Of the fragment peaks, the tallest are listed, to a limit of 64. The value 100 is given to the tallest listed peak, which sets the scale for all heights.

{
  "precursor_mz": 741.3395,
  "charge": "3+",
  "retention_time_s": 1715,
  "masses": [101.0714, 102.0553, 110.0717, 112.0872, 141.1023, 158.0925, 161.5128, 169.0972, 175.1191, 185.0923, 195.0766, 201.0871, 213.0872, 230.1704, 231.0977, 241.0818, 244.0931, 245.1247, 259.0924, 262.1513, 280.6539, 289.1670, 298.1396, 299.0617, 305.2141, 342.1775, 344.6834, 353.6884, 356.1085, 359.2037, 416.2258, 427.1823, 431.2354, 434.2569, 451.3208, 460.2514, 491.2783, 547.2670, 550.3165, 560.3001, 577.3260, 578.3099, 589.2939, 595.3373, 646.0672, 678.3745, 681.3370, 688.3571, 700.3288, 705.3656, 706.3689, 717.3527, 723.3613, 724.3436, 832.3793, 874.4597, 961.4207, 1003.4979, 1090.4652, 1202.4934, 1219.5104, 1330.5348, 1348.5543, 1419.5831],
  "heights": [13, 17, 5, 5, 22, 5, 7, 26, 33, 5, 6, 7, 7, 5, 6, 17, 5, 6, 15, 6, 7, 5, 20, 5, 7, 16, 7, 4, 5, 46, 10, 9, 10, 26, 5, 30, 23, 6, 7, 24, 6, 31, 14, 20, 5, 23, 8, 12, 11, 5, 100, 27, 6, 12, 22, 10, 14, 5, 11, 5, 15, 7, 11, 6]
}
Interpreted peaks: Q immonium (101.0714) | E immonium (102.0553) | R-NH3 immonium (112.0872) | int. PA-CO (141.1023) | y1-NH3 (158.0925) | int. PA (169.0972) | y1 (175.1191) | int. PS (185.0923) | int. AE (201.0871) | int. ET-H2O (213.0872) | int. ET (231.0977) | int. EE-H2O (241.0818) | int. DQ (244.0931) | y2-NH3 (245.1247) | int. EE (259.0924) | y2 (262.1513) | int. PAE (298.1396) | tag ion (305.2141) | y3-NH3 (342.1775) | y3 (359.2037) | int. PAEE (427.1823) | b1 (434.2569) | y4 (460.2514) | b2 (491.2783) | a3 (550.3165) | b3-H2O (560.3001) | b3 (578.3099) | y5 (589.2939) | a4 (678.3745) | b4-H2O (688.3571) | y6-NH3 (700.3288) | b4 (706.3689) | y6 (717.3527) | y7 (832.3793) | b6 (874.4597) | y8 (961.4207) | b7 (1003.4979) | y9 (1090.4652) | y10 (1219.5104) | y11-H2O (1330.5348) | y11 (1348.5543) | y12 (1419.5831)
Ranked matches:
- [TMTpro]-EGSQPAEEEEDQETPSR, 99%
Modified residues: a TMTpro tag on the N-terminus | Formula: C83[13C]7H141N23[15N]2O40 | Theoretical neutral mass: 2220.9943 Da | Intensity explained: 83% | Backbone bonds with an ion: 16 of 16 | Protein match: Apoptotic chromatin condensation inducer in the nucleus (ACIN1, Q9UKV3) | Position in protein: 241-257 | Species: Homo sapiens | Peptide ends: one end was not made by the enzyme

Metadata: Species of origin: Homo sapiens. The sample: strain: HEK293; material: cells; fraction: 8. The sample was digested using trypsin. Fragment spectra were generated by HCD and measured on Q Exactive.